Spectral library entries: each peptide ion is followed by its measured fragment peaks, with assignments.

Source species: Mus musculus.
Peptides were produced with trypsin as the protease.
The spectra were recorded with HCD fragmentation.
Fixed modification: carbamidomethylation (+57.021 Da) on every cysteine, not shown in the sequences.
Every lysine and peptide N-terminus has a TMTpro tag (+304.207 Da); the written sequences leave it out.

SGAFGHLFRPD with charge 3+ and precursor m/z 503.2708
120.081 634 immonium F
167.093 124 GH-CO internal
178.061 29
195.088 121 GH internal
223.155 57 HL-CO internal
230.170 25
231.097 204 y2
251.150 64 HL internal
287.150 72
304.177 48 FR internal
308.171 39 GHL internal
321.209 54
323.225 41
335.225 76
351.220 30
370.172 31 y3-NH3
387.199 75 y3
392.247 39 b1
392.709 351 y6²⁺
400.233 25
403.701 39
417.233 320
417.260 70 LFR internal
421.219 87 y7²⁺
426.574 39
431.231 309 b6²⁺
449.268 153 b2
451.320 66
464.929 69
473.777 29
487.773 74 b7²⁺
492.311 121 a3
494.754 50 y8²⁺
497.268 53 precursor-H2O³⁺
519.302 30
520.305 577 b3
532.323 28
534.267 681 y4
538.352 126
590.384 80
602.298 25
611.342 30
630.845 49 b9-NH3²⁺
637.421 44
639.378 59 a4
647.351 999 y5
667.373 273 b4
673.834 64
674.335 119
675.839 61
679.377 67 b10-NH3²⁺
723.393 40
724.395 992 b5
758.472 120
778.445 24
784.410 231 y6
841.431 352 y7
861.455 26 b6
871.557 49
892.489 57
988.499 108 y8
1059.536 25 y9
1116.557 102 y10
1203.590 46
Confidence in the match: 0.99